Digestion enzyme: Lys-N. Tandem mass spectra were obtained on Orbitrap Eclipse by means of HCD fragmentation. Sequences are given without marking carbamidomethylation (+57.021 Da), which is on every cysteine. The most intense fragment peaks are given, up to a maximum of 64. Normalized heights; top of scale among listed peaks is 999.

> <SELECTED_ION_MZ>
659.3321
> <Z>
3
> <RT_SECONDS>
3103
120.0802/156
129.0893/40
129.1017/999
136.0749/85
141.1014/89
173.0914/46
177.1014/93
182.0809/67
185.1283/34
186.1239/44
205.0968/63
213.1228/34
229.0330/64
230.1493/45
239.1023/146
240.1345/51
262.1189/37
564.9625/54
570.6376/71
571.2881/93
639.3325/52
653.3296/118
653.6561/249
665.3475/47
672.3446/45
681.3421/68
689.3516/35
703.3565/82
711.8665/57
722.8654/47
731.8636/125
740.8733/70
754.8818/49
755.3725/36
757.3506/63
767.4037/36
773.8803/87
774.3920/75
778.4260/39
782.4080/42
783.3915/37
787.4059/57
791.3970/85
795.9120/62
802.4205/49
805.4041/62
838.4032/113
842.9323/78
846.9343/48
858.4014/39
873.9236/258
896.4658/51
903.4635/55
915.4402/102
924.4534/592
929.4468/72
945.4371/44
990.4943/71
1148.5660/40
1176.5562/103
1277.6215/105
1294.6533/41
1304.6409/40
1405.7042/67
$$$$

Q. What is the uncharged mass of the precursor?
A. 1974.974 Da, found by subtracting 1.00728 from the m/z and multiplying the difference by 3.

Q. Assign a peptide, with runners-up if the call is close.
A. KTAENFRALSTGEKGFGY - almost certain, 99%

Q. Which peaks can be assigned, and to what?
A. 120.0802 immonium F, 136.0749 immonium Y, 173.0914 internal TA, 177.1014 internal GF-CO, 182.0809 y1, 185.1283 internal AL, 186.1239 internal KG, 205.0968 internal GF, 213.1228 b2-NH3, 230.1493 b2, 239.1023 y2, 262.1189 internal NF, 571.2881 y5, 653.3296 precursor-H2O+++, 653.6561 precursor-NH3+++, 703.3565 b13++, 757.3506 y7, 767.4037 b14++, 773.8803 y14++, 787.4059 b15-NH3++, 795.9120 b15++, 838.4032 y15++, 858.4014 y8, 873.9236 y16++, 915.4402 y17-H2O++, 924.4534 y17++, 945.4371 y9, 1405.7042 b13

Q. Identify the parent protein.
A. Peptidyl-prolyl cis-trans isomerase A (PPIA, P62937), residues 31 to 48.

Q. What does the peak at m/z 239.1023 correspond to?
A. The peak at m/z 239.1023 belongs to y2, i.e. the last 2 residues (GY), charge 1+.

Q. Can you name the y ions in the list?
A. y1, y2, y5, y7, y8, y9, y14, y15, y16 and y17.

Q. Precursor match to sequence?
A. A theoretical m/z of 659.3339 puts the error at -2.8 ppm.